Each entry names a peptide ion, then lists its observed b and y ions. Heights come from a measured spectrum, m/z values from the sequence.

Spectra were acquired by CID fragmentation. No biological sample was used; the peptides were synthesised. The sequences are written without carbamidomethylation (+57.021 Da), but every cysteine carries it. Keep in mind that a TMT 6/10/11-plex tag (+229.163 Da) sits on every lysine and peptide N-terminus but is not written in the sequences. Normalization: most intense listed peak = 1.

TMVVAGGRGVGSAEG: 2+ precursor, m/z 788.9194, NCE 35
751.403, 1.000 b14++ / 1016.512, 0.560 y12+ / 561.327, 0.460 b3+ / 917.444, 0.460 y11+ / 660.395, 0.400 b4+ / 731.432, 0.320 b5+ / 846.406, 0.320 y10+ / 462.258, 0.280 b2+ / 1115.580, 0.280 y13+ / 1246.621, 0.250 y14+
686.882, 0.190 b13++ / 651.364, 0.160 b12++ / 501.292, 0.140 b8++ / 331.218, 0.130 b1+ / 607.847, 0.110 b11++ / 732.363, 0.110 y8+ / 579.337, 0.070 b10++ / 1001.576, 0.070 b8+ / 558.294, 0.050 y13++ / 845.475, 0.050 b7+
1157.666, 0.050 b10+ / 576.262, 0.040 y7+ / 529.803, 0.030 b9++ / 508.760, 0.020 y12++ / 1214.688, 0.020 b11+ / 623.814, 0.010 y14++ / 1058.598, 0.010 b9+

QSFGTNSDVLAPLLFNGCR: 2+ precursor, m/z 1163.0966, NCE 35
1066.500, 1.000 b8+ / 976.503, 0.990 y8+ / 1259.693, 0.700 y11+ / 1349.690, 0.690 b11+ / 1047.540, 0.480 y9+ / 1278.653, 0.450 b10+ / 864.441, 0.140 b6+ / 653.282, 0.130 y5+ / 766.366, 0.120 y6+ / 1165.569, 0.110 b9+
1733.864, 0.110 y16+ / 445.261, 0.090 b2+ / 592.329, 0.090 b3+ / 1461.752, 0.090 y13+ / 1559.827, 0.090 b13+ / 358.229, 0.080 b1+ / 750.398, 0.080 b5+ / 1374.720, 0.080 y12+ / 1967.964, 0.080 y18+ / 649.351, 0.070 b4+
951.473, 0.070 b7+ / 1575.795, 0.070 y14+ / 1672.911, 0.070 b14+ / 506.214, 0.050 y4+ / 1880.932, 0.050 y17+ / 879.451, 0.040 y7+ / 1676.842, 0.040 y15+ / 392.171, 0.020 y3+ / 1819.979, 0.020 b15+ / 1934.022, 0.020 b16+
731.380, 0.010 y13++ / 838.925, 0.010 y15++ / 1446.743, 0.010 b12+

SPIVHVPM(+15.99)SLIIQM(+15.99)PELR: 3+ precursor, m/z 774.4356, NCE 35
730.386, 1.000 y12++ / 862.535, 0.864 b6+ / 626.407, 0.409 b4+ / 382.237, 0.341 b5++ / 710.415, 0.341 b11++ / 902.476, 0.295 y7+ / 763.466, 0.273 b5+ / 1015.560, 0.227 y8+ / 661.334, 0.205 y5+ / 514.298, 0.159 y4+
431.771, 0.136 b6++ / 789.392, 0.136 y6+ / 904.504, 0.136 b14++ / 1459.765, 0.136 y12+ / 527.339, 0.114 b3+ / 653.873, 0.114 b10++ / 1017.552, 0.114 b16++ / 1074.094, 0.091 b17++ / 1215.677, 0.091 y10+ / 288.203, 0.068 y2+
553.815, 0.068 b8++ / 597.331, 0.068 b9++ / 779.920, 0.068 y13++ / 830.987, 0.068 b13++ / 317.202, 0.045 b1+ / 417.246, 0.045 y3+ / 681.860, 0.045 y11++ / 766.957, 0.045 b12++ / 848.450, 0.045 y14++ / 953.031, 0.045 b15++
959.588, 0.045 b7+ / 1128.645, 0.045 y9+ / 480.297, 0.023 b7++ / 608.342, 0.023 y10++ / 897.984, 0.023 y15++ / 1003.052, 0.023 y17++